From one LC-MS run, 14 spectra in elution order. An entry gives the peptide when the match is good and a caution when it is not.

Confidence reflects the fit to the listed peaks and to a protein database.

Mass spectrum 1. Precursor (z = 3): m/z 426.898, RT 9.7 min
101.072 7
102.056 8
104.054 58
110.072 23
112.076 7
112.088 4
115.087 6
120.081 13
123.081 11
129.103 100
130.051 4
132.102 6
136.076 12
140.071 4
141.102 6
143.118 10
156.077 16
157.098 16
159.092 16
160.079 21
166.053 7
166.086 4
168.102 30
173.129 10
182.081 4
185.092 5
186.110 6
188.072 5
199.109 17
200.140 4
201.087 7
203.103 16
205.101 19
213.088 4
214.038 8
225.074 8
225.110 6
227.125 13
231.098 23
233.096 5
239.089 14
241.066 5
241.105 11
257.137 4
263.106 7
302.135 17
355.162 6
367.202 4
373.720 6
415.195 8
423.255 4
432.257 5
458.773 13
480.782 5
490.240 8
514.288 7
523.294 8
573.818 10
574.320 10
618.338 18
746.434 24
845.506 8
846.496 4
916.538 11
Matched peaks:
- imm(E), 102.056
- imm(M), 104.054
- imm(R-NH3), 112.088
- imm(W), 159.092
- y1, 205.101
- b2, 233.096
- TEA internal, 302.135
- y5 2+, 373.720
- y6 2+, 423.255
- y7 2+, 458.773
- y3, 490.240
- y8-H2O 2+, 514.288
- y8 2+, 523.294
- y9 2+, 573.818
- y9 2+ M+1, 574.320
- y4, 618.338
- y5, 746.434
- y6, 845.506
- y7, 916.538
Candidate: MTEAVKKREW at M+1 (99%)
Chemical formula: C56H92N16O16S | Theoretical neutral mass: 1276.6598 Da | Explained intensity: 33% | Protein's organism: Nitrospira moscoviensis

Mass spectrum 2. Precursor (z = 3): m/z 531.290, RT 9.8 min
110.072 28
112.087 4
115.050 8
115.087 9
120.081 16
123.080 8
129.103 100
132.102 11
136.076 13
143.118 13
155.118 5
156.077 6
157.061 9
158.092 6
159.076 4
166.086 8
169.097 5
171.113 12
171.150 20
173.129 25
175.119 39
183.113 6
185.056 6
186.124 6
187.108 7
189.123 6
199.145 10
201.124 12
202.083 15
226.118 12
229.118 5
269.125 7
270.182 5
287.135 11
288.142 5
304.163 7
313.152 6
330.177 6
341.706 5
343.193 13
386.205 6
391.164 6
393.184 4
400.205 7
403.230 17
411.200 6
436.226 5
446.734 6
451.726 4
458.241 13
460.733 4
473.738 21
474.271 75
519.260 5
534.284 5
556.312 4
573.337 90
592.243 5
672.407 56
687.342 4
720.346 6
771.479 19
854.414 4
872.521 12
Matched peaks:
- imm(R-NH3), 112.087
- VA-CO internal, 143.118
- y1-NH3, 158.092
- VA internal, 171.113
- VV-CO internal, 171.150
- TV-CO internal, 173.129
- y1, 175.119
- TV-H2O internal, 183.113
- b2-NH3, 185.056
- VV internal, 199.145
- TV internal, 201.124
- b2, 202.083
- VE internal, 229.118
- VVA internal, 270.182
- y2-NH3, 287.135
- y2, 304.163
- b3-NH3, 313.152
- b3, 330.177
- y3-NH3, 386.205
- KM[Oxidation]D internal, 391.164
- y3, 403.230
- b7 2+, 411.200
- b8-H2O 2+, 451.726
- b8 2+, 460.733
- y4, 474.271
- KM[Oxidation]DK internal, 519.260
- y5-NH3, 556.312
- y5, 573.337
- b5, 592.243
- y6, 672.407
- b6, 720.346
- y7, 771.479
- y8, 872.521
Candidate: SNKM[Oxidation]DKTVVVAVER (99%)
Chemical formula: C66H118N20O23S | Theoretical neutral mass: 1590.8399 Da | Explained intensity: 59% | Protein's organism: Nitrospira moscoviensis

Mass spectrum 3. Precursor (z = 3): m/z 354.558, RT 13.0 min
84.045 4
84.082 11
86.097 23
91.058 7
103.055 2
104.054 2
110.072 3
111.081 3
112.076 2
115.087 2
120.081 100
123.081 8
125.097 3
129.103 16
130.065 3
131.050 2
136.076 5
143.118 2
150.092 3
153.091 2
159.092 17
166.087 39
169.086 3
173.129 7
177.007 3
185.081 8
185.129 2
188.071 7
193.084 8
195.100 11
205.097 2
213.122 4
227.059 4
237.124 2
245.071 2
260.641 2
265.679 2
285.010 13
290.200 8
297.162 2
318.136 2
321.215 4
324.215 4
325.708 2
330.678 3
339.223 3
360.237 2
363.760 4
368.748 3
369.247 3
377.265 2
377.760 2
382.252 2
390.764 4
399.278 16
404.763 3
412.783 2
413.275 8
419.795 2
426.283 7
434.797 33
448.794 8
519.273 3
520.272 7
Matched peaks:
- imm(K-NH3), 84.082
- imm(L/I), 86.097
- imm(F), 120.081
- y1, 166.087
- a2, 173.129
- IA internal, 185.129
- y2, 237.124
- b5 2+, 321.215
- b6-H2O 2+, 368.748
- b6-NH3 2+, 369.247
- b6 2+, 377.760
- b7-NH3 2+, 404.763
- b7 2+, 413.275
- b8 2+, 448.794
Candidate: SLRRKIAAF (98%)
Chemical formula: C48H84N16O11 | Theoretical neutral mass: 1060.6505 Da | Explained intensity: 45% | Protein's organism: Nitrospira moscoviensis

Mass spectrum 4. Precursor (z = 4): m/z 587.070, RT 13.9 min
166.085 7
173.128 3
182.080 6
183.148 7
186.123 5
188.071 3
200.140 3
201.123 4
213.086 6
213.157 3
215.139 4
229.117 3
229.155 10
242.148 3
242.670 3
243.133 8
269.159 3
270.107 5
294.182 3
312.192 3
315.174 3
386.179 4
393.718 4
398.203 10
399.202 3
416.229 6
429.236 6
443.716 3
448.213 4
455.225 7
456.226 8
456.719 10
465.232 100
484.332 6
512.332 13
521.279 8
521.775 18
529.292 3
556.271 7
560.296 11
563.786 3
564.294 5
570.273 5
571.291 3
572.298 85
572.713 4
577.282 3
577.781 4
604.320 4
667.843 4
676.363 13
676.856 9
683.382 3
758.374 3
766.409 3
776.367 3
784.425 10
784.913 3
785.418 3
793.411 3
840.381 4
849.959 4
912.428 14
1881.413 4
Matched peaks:
- y2, 229.155
- b5, 512.332
- b15 3+, 521.279
- y5, 529.292
- b13-NH3 2+, 667.843
- b13 2+, 676.363
- y7, 683.382
- y8-H2O, 766.409
- y8, 784.425
Candidate: RKAGVPQKDAN[Deamidated]GQPLTGPDGKPL (80%)

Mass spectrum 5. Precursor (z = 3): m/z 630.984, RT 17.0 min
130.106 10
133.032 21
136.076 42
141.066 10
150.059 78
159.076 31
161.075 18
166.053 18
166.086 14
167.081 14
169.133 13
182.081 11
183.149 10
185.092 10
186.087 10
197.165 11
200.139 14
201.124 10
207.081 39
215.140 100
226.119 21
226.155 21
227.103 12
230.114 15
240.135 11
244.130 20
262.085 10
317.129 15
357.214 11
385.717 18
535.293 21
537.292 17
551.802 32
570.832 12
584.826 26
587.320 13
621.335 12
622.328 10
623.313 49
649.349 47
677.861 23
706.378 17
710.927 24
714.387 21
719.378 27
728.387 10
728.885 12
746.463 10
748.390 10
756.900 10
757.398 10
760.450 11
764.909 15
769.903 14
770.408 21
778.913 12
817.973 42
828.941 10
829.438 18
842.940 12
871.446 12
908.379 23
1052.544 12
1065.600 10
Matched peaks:
- y1, 150.059
- y2, 207.081
- y3-H2O, 317.129
- b6 2+, 385.717
- b9 2+, 535.293
- b10 2+, 584.826
- b11 2+, 649.349
- b12 2+, 677.861
- b13-H2O 2+, 719.378
- b13 2+, 728.387
- b13 2+ M+1, 728.885
- b14-H2O 2+, 769.903
- b14-H2O 2+ M+1, 770.408
- b14 2+, 778.913
- b15 2+, 842.940
- b16 2+, 871.446
- b9-NH3, 1052.544
Candidate: IQRTRDEGIVEGTTQGM (99%)
Chemical formula: C76H131N25O29S | Theoretical neutral mass: 1889.9265 Da | Explained intensity: 32% | Protein's organism: Nitrospira moscoviensis

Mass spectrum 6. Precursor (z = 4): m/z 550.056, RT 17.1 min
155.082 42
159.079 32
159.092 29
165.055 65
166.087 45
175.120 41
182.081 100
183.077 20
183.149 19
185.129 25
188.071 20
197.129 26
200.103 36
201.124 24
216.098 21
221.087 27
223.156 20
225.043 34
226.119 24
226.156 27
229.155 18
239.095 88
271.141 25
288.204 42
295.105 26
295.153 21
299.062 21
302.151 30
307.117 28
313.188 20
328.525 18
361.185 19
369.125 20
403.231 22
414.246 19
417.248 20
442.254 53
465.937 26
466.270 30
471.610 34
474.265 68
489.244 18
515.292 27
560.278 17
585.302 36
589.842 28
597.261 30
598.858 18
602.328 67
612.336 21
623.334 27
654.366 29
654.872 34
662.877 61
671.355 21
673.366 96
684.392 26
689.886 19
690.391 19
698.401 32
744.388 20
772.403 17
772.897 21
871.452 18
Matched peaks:
- AQA internal, 271.141
- y2, 288.204
- b8 3+, 328.525
- y3, 403.231
- b11 3+, 442.254
- b12 3+, 465.937
- b12 3+ M+1, 466.270
- y4, 474.265
- y5-NH3, 585.302
- b10-NH3 2+, 589.842
- y5, 602.328
- b11-NH3 2+, 654.366
- b11-NH3 2+ M+1, 654.872
- b11 2+, 662.877
- y6, 673.366
- b12-NH3 2+, 689.886
- b12-NH3 2+ M+1, 690.391
- b12 2+, 698.401
Candidate: LQRRSRGEVLEAQAQADRL at M+1 (90%)
Chemical formula: C90H158N34O30 | Theoretical neutral mass: 2195.1883 Da | Explained intensity: 35% | Protein's organism: Nitrospira moscoviensis

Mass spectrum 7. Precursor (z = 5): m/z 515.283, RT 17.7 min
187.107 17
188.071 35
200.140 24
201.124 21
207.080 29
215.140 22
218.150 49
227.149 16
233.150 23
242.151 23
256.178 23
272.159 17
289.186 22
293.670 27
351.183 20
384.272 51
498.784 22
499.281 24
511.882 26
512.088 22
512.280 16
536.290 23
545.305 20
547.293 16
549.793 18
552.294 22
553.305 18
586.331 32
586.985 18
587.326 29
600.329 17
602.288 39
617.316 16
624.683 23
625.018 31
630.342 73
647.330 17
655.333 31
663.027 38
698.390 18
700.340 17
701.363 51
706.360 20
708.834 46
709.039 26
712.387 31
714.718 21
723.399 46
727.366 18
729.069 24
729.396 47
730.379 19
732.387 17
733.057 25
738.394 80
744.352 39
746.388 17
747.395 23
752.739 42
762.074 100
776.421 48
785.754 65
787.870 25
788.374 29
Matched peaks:
- y2-H2O, 200.140
- y2-NH3, 201.124
- y2, 218.150
- b4-H2O 2+, 227.149
- b2, 256.178
- y3-NH3, 272.159
- y3, 289.186
- b5 2+, 293.670
- b6 2+, 351.183
- b3, 384.272
- parent-NH3 5+, 511.882
- y11 2+, 552.294
- b5, 586.331
- y16 3+, 586.985
- y17 3+, 624.683
- y17 3+ M+1, 625.018
- y7, 647.330
- y18 3+, 663.027
- b6, 701.363
- b18 3+, 714.718
- y20 3+, 730.379
- b19 3+, 738.394
- b20 3+, 762.074
- b21 3+, 785.754
Candidate: RVKSDDLERKLETARQESAAAAK (99%)
Chemical formula: C106H186N36O38 | Theoretical neutral mass: 2571.3729 Da | Explained intensity: 43% | Protein's organism: Nitrospira moscoviensis

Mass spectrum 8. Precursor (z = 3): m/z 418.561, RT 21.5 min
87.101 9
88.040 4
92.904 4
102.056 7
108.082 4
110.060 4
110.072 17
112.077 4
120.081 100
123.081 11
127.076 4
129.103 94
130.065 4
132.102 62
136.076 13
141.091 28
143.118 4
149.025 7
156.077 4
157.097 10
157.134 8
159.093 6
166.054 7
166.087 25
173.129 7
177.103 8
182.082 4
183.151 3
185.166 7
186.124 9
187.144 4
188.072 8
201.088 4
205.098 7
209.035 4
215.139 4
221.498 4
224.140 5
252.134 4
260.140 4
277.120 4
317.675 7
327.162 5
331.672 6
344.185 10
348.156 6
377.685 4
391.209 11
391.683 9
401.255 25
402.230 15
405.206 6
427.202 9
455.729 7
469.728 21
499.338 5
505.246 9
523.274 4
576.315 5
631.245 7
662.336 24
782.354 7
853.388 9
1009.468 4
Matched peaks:
- imm(D), 88.040
- imm(E), 102.056
- imm(H), 110.072
- imm(F), 120.081
- a2, 129.103
- y1, 132.102
- b2, 157.097
- EA internal, 201.088
- FE internal, 277.120
- b6 2+, 331.672
- FEA internal, 348.156
- b7 2+, 405.206
- b8 2+, 469.728
- b9 2+, 505.246
- b6, 662.336
- PRDHFE internal, 782.354
Candidate: GVPRDHFEAIL (99%)
Chemical formula: C57H88N16O16 | Theoretical neutral mass: 1252.6564 Da | Explained intensity: 51% | Protein's organism: Nitrospira moscoviensis

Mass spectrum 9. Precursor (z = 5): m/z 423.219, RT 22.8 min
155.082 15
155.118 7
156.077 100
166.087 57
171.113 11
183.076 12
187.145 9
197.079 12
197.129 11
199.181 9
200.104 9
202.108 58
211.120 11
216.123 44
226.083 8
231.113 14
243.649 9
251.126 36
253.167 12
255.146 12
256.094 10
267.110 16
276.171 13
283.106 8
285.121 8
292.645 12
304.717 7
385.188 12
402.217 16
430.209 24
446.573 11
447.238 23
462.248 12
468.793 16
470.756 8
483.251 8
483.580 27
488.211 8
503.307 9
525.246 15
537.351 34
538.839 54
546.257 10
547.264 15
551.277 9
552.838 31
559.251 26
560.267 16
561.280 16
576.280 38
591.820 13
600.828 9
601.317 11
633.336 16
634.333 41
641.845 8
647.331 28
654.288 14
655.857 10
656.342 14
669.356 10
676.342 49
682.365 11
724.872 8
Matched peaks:
- y1, 156.077
- y2-H2O, 267.110
- b2, 276.171
- y2, 285.121
- b4-NH3, 430.209
- y11 3+, 446.573
- b4, 447.238
- b5-NH3, 559.251
- b5, 576.280
- y11 2+, 669.356
- y5, 682.365
- y12-NH3 2+, 724.872
Candidate: KFGNEAQAARDELQRIEH (90%)
Chemical formula: C89H142N30O30 | Theoretical neutral mass: 2111.0508 Da | Explained intensity: 24% | Protein's organism: Nitrospira moscoviensis

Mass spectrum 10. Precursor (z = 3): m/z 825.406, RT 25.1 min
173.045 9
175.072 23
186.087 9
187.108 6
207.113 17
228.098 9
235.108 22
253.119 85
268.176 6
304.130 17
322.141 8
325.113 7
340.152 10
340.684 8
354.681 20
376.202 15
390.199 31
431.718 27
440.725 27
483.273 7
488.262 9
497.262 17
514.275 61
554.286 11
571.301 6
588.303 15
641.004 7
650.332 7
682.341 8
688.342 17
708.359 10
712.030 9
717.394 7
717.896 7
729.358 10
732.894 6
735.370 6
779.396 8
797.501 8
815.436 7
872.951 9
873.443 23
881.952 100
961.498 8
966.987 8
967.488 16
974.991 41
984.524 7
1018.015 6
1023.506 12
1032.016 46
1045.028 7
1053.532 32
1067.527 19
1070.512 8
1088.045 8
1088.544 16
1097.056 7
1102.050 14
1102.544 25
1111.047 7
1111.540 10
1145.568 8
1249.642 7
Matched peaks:
- SS internal, 175.072
- NA internal, 186.087
- y2-H2O, 235.108
- y2, 253.119
- b2-NH3, 268.176
- y3-H2O, 322.141
- y3, 340.152
- b6 2+, 354.681
- b7 2+, 390.199
- b8-H2O 2+, 431.718
- b8 2+, 440.725
- b9-H2O 2+, 488.262
- b9 2+, 497.262
- b4, 514.275
- b10 2+, 554.286
- b5, 571.301
- b6, 708.359
- b13 2+, 717.394
- b13 2+ M+1, 717.896
- b7, 779.396
- b15-H2O 2+, 815.436
- b16-H2O 2+, 872.951
- b16-NH3 2+, 873.443
- b16 2+, 881.952
- b17 2+, 974.991
- b18-NH3 2+, 1023.506
- b18 2+, 1032.016
- b19 2+, 1067.527
- b20-H2O 2+, 1102.050
- b20-NH3 2+, 1102.544
- b20 2+, 1111.047
- b20 2+ M+1, 1111.540
- b21-H2O 2+, 1145.568
Candidate: KRNDGHATINGLRVDDWNASSF at M+1 (99%)
Chemical formula: C105H161N35O35 | Theoretical neutral mass: 2472.1894 Da | Explained intensity: 70% | Protein's organism: Nitrospira moscoviensis

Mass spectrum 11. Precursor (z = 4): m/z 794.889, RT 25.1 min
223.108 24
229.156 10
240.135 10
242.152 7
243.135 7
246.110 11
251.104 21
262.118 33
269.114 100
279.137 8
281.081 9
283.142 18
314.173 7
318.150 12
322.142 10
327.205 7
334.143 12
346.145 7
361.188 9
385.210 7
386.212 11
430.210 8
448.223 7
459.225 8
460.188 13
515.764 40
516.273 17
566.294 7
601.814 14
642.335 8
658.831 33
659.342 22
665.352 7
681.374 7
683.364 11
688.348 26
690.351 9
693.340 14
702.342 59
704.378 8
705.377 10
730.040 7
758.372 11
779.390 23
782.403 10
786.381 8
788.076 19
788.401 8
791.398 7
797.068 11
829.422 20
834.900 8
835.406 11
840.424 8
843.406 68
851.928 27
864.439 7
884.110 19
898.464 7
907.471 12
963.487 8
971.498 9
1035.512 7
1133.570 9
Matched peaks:
- SAS internal, 246.110
- y2-H2O, 251.104
- y2, 269.114
- PGQ internal, 283.142
- y3-H2O, 322.142
- VFN internal, 361.188
- b3-NH3, 386.212
- FNVS internal, 448.223
- b9 2+, 515.764
- b10 2+, 566.294
- b11 2+, 601.814
- b12 2+, 658.831
- b13-H2O 2+, 693.340
- b13 2+, 702.342
- b15 2+, 779.390
- b23 3+, 797.068
- y16-H2O 2+, 829.422
- b16-NH3 2+, 834.900
- b16-NH3 2+ M+1, 835.406
- b16 2+, 843.406
- b25 3+, 884.110
- b8-NH3, 898.464
- b17 2+, 907.471
- b18 2+, 971.498
Candidate: RFVGARNNDTANSPGQKQGSFGVFNVSASY at M+1 (75%); or RFVGARNNDTANSPGQKQGSFGVFN[Deamidated]VSASY (10%)
Protein's organism: Nitrospira moscoviensis

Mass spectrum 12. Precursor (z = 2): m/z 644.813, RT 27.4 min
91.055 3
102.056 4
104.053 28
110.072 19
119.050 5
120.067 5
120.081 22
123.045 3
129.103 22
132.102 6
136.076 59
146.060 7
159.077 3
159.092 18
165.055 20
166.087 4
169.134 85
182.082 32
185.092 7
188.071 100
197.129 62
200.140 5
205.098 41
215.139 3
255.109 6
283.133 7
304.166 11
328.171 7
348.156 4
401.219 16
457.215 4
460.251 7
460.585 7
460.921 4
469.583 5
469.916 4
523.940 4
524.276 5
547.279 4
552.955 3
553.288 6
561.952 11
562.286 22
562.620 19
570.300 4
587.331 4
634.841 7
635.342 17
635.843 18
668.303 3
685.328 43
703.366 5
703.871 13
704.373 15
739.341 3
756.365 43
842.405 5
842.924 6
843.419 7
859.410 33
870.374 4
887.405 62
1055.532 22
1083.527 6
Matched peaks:
- imm(E), 102.056
- imm(M), 104.053
- imm(W), 159.092
- y1, 205.098
- y2, 304.166
- b3, 328.171
- y3, 401.219
- b4, 457.215
- b5, 570.300
- b6-NH3, 668.303
- b6, 685.328
- b7-NH3, 739.341
- b7, 756.365
- a8, 859.410
- b8-NH3, 870.374
- b8, 887.405
- a10, 1055.532
- b10, 1083.527
Candidate: NGREIDAMPVW at M+1 (99%)
Chemical formula: C56H86N16O17S | Theoretical neutral mass: 1286.6078 Da | Explained intensity: 34%

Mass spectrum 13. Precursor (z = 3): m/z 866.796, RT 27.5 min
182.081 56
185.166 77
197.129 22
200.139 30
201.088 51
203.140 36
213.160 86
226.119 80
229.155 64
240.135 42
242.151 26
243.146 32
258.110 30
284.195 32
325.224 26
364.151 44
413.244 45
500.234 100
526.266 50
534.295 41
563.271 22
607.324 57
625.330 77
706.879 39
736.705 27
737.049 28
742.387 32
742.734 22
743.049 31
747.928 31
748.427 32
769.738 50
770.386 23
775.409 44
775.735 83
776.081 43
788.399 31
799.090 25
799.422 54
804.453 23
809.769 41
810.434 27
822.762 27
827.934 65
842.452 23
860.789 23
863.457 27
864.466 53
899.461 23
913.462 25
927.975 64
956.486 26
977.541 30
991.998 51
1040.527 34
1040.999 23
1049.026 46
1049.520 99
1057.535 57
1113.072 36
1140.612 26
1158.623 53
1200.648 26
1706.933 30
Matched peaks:
- y2, 203.140
- VAA internal, 242.151
- b3, 258.110
- b9 2+, 500.234
- b15 2+, 827.934
- parent-NH3 3+, 860.789
- b16 2+, 863.457
- b17 2+, 927.975
- b18 2+, 991.998
- b19 2+, 1049.026
- b19 2+ M+1, 1049.520
- b20 2+, 1113.072
Candidate: ADAENRARDLTAKLEAEQNKVAAL at M+1 (90%)
Chemical formula: C108H185N35O39 | Theoretical neutral mass: 2596.3569 Da | Explained intensity: 23% | Protein's organism: Nitrospira moscoviensis

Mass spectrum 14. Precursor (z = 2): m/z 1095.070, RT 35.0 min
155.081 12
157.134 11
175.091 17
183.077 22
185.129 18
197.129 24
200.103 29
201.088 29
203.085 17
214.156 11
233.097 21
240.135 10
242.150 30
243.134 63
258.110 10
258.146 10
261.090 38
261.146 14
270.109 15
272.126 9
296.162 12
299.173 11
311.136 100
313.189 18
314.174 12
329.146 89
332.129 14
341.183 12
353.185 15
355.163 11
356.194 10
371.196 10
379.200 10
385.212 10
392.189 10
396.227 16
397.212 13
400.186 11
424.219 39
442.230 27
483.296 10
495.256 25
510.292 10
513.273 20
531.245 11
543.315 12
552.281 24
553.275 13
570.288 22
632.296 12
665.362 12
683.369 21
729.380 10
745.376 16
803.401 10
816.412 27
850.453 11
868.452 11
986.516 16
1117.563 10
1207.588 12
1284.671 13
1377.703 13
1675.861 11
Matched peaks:
- LA-CO internal, 157.134
- AM-CO internal, 175.091
- b2-H2O, 183.077
- LA internal, 185.129
- AQ internal, 200.103
- b2, 201.088
- AM internal, 203.085
- QL-CO internal, 214.156
- ME-CO internal, 233.097
- EK-H2O internal, 240.135
- QL internal, 242.150
- y2-H2O, 243.134
- EK internal, 258.146
- ME internal, 261.090
- y2, 261.146
- GLQ internal, 299.173
- b3-H2O, 311.136
- AQL internal, 313.189
- b3, 329.146
- AME internal, 332.129
- GLQG internal, 356.194
- y3, 392.189
- b4-H2O, 424.219
- b4, 442.230
- b5-H2O, 495.256
- b5, 513.273
- b6-H2O, 552.281
- b6, 570.288
- b7-H2O, 665.362
- b7, 683.369
- b9-H2O, 850.453
- b9, 868.452
- y11, 1207.588
- y13, 1377.703
- y16, 1675.861
Candidate: EAQLAGLQGISGEKETLAMEL at M+1 (99%)
Chemical formula: C93H158N24O34S | Theoretical neutral mass: 2187.1093 Da | Explained intensity: 69% | Protein's organism: Nitrospira moscoviensis

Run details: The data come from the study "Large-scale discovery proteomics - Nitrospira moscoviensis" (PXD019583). organism=Nitrospira moscoviensis. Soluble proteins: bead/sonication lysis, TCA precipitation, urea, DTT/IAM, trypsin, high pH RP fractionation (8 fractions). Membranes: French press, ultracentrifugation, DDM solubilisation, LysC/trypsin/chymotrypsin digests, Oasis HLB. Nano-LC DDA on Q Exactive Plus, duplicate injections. Enzyme: chymotrypsin.